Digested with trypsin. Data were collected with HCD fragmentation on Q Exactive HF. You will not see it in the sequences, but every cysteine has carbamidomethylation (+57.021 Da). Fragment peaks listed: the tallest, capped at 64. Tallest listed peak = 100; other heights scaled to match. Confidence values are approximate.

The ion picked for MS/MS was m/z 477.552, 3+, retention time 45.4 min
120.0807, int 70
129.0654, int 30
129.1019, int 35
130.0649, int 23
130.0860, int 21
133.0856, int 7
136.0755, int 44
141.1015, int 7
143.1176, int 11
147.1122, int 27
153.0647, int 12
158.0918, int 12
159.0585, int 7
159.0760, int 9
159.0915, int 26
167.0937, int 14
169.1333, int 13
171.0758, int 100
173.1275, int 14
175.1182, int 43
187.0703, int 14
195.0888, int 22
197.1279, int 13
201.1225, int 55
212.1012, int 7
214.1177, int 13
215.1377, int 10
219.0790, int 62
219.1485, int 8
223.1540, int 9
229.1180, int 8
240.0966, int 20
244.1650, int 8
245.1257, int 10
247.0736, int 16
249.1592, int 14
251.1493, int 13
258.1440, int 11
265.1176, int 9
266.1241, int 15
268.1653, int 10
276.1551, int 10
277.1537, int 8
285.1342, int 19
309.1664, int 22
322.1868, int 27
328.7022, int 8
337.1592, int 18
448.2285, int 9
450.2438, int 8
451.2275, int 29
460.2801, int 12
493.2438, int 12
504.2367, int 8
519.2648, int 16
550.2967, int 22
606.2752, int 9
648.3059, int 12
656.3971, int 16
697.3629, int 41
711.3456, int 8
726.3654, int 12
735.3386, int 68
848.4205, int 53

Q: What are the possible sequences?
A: DMAAGHLSEAWSR
Match confidence: 99%

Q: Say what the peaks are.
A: {"158.09": "y1-NH3", "159.09": "imm(W)", "175.12": "y1", "219.08": "a2", "245.13": "y2-NH3", "247.07": "b2", "266.12": "AGH internal", "337.16": "AAGH internal", "448.23": "y3", "493.24": "y8 2+", "519.26": "y4", "648.31": "y5", "735.34": "y6", "848.42": "y7"}

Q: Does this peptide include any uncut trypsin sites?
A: No site was missed.

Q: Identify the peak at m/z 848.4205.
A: The identity of the m/z 848.4205 peak is y7: the last 7 residues (LSEAWSR), charge 1+.

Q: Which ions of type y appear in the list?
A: y1, y3, y4, y5, y6, y7 and y8.

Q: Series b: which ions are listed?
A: b2.